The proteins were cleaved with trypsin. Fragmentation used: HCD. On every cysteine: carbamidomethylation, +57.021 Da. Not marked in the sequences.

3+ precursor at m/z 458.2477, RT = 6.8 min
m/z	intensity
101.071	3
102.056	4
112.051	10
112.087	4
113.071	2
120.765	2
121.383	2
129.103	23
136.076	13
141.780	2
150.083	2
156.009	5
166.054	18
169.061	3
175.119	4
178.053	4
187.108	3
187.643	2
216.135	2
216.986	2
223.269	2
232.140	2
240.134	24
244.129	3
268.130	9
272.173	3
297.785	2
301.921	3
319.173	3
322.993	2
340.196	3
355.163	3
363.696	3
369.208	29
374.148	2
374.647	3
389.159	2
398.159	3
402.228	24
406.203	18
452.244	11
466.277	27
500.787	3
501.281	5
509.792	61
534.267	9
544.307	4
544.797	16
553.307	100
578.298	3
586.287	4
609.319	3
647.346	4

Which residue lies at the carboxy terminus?
Residue: arginine (R).

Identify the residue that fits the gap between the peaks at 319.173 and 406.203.
Subtraction gives 87.030, which matches the residue mass of serine (S) (87.032).

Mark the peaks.
175.119  y1+
232.140  y2+
319.173  y3+
406.203  y4+
534.267  y5+
647.346  y6+
402.228  y7++
466.277  y8++
509.792  y9++
553.307  y10++
369.208  y10+++
169.061  b2+
268.130  b3+
355.163  b4+
363.696  b7++
500.787  y9-H2O++
501.281  y9-NH3++
544.307  y10-H2O++
544.797  y10-NH3++
240.134  a3+
452.244  p-H2O+++
187.108  int. VS
216.135  int. SK
244.129  int. GVS
101.071  imm(Q)
112.087  imm(R-NH3)

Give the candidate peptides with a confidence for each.
(pyro)-QGVSSKRLQSSGR
Match confidence: very strong